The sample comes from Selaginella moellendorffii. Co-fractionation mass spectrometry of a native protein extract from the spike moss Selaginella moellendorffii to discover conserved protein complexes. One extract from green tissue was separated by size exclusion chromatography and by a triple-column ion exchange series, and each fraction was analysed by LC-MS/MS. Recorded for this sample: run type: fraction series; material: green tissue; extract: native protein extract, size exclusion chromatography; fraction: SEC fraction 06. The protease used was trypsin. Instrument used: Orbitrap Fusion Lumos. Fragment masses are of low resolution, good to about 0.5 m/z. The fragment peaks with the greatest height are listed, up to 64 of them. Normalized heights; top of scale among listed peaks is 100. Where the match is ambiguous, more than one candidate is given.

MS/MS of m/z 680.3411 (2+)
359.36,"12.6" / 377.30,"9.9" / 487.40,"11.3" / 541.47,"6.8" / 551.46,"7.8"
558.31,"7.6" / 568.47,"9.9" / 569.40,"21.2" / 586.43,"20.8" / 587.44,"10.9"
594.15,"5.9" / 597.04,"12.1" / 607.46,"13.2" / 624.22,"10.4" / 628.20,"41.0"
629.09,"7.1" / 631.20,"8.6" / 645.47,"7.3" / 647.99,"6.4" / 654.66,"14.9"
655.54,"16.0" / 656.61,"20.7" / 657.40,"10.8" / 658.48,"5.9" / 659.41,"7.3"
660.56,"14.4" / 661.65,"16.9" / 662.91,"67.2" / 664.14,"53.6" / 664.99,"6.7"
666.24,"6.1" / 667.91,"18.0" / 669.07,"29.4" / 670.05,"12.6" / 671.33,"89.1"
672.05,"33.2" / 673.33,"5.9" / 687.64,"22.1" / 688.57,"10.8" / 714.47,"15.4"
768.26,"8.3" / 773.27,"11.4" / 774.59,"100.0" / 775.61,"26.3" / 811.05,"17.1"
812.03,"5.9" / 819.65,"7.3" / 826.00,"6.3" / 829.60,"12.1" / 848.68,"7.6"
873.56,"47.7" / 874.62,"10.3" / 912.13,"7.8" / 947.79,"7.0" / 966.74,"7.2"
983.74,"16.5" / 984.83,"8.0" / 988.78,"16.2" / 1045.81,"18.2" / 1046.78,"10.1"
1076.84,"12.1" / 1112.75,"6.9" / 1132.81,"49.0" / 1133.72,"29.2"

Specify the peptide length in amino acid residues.
Residue count: 13.

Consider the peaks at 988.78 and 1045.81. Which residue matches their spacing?
Between the peaks lies a gap of 57.03, matching glycine (G), for which the residue mass is 57.02.

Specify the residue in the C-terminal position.
K = lysine.

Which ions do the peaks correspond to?
y3 377.30; b5 487.40; b6-18 568.47; b6-17 569.40; b6 586.43; y12^2 624.22; a7 645.47; b7-18 655.54; b7-17 656.61; precursor-18^2 671.33; y6 687.64; y6 iso1 688.57; y7 774.59; y7 iso1 775.61; y8 873.56; y8 iso1 874.62; b10-17 966.74; b10 983.74; b10 iso1 984.83; y9 988.78; y10 1045.81; y10 iso1 1046.78; b11 1112.75; y11 1132.81; y11 iso1 1133.72

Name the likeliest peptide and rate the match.
LNSGDVSPNVETK [confident]

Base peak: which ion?
For m/z 774.59, the assignment is y7: the last 7 residues (SPNVETK), charge 1+.

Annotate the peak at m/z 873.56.
mz=873.56; ion=y8; description=the last 8 residues (VSPNVETK), charge 1+